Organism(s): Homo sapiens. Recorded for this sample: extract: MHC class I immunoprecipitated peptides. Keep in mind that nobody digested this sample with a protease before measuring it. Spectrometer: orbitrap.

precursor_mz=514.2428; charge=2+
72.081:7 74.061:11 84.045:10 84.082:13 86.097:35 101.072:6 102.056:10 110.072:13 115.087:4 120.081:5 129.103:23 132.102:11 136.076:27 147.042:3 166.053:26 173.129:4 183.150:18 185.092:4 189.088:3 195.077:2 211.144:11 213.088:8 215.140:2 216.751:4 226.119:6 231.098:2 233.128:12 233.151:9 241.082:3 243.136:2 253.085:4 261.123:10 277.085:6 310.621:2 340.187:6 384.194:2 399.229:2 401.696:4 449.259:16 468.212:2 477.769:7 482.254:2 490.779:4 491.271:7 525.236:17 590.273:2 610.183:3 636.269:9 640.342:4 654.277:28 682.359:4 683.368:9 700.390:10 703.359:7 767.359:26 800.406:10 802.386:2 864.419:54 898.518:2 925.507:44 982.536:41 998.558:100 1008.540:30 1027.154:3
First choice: YPLEGSKSM[+15.9949]
Confidence: 0.99
Runners-up: none
Calculated monoisotopic mass: 1026.4692 Da
Matched intensity: 38%
Bond coverage: 7 of 8
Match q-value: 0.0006
Protein: GPI alpha-1,2-mannosyltransferase 3 (PIGB, Q92521)
Location: 208-216
Precursor neutral mass: 1026.471 Da
Order taken from the database: S6-K7
Ion assignments:
84.045 → immonium E-18
84.082 → immonium K-17
86.097 → immonium L/I
102.056 → immonium E
136.076 → immonium Y
166.053 → y1
189.088 → y2-64
233.128 → a2
253.085 → y2
261.123 → b2
340.187 → int PLE
468.212 → y4
525.236 → y5
636.269 → y6-18
654.277 → y6
703.359 → y7-64
767.359 → y7
864.419 → y8